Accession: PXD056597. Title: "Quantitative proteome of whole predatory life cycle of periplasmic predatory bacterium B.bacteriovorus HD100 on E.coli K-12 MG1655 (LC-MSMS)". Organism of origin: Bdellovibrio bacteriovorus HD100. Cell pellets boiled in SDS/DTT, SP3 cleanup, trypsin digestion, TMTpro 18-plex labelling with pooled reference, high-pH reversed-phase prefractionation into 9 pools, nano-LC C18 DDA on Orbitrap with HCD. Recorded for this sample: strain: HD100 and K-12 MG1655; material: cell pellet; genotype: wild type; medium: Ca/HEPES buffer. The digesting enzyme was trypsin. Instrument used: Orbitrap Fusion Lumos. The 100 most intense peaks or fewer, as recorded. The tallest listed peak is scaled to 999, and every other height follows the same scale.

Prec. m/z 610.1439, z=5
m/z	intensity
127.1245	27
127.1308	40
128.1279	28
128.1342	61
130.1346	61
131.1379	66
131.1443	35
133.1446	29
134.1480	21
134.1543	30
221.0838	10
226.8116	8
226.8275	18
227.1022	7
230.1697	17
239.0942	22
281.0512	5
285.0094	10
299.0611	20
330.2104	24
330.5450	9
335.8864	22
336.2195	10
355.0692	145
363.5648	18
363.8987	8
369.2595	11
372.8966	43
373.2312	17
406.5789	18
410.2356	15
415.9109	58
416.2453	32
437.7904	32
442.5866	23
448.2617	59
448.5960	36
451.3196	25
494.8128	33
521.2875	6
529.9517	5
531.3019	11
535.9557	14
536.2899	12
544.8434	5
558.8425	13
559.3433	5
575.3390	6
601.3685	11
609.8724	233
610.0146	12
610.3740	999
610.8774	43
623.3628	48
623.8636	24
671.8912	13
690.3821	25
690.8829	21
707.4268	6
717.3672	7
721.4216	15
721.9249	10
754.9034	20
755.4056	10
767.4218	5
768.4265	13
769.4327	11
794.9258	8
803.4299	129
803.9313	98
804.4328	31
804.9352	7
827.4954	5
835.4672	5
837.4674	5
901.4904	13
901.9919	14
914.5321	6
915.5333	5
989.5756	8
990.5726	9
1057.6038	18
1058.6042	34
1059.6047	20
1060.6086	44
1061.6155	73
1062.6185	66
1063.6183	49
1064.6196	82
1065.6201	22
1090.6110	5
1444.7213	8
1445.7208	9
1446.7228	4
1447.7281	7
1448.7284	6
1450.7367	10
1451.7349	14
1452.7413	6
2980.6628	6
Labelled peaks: {"531.30": "y4", "717.37": "y6", "575.34": "y7^2+", "690.38": "y9^2+", "754.90": "y10^2+", "803.43": "y11^2+", "535.96": "y11^3+", "901.49": "y13^2+", "369.26": "b1^2+", "437.79": "b2^2+", "494.81": "b3^2+", "330.21": "b3^3+", "558.84": "b4^2+", "372.90": "b4^3+", "623.36": "b5^2+", "415.91": "b5^3+", "671.89": "b6^2+", "448.26": "b6^3+", "721.42": "b7^2+", "227.10": "internal EP", "127.12": "reporter", "127.13": "reporter", "128.13": "reporter", "128.13": "reporter", "130.13": "reporter", "131.14": "reporter", "131.14": "reporter", "133.14": "reporter", "134.15": "reporter", "134.15": "reporter", "330.55": "b3^3+ isotope", "373.23": "b4^3+ isotope", "416.25": "b5^3+ isotope", "448.60": "b6^3+ isotope", "536.29": "y11^3+ isotope", "559.34": "b4^2+ isotope", "623.86": "b5^2+ isotope", "690.88": "y9^2+ isotope", "721.92": "b7^2+ isotope", "755.41": "y10^2+ isotope", "803.93": "y11^2+ isotope", "804.43": "y11^2+ 2nd isotope", "804.94": "y11^2+ 3rd isotope", "901.99": "y13^2+ isotope"}
Peptide: (+304.21)-K(+304.21)HNQEPVPETEK(+304.21)GEWLGR
Confidence: almost certain, 99%
Modifications: a TMTpro tag on the N-terminus, a TMTpro tag on K1 and a TMTpro tag on K12
Error: +0.4 ppm
Bonds covered: 12 of 17
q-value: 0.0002
Observed mass: 3045.683 Da
Stretches of unproven order: T10-E11, G13-E14, W15-R18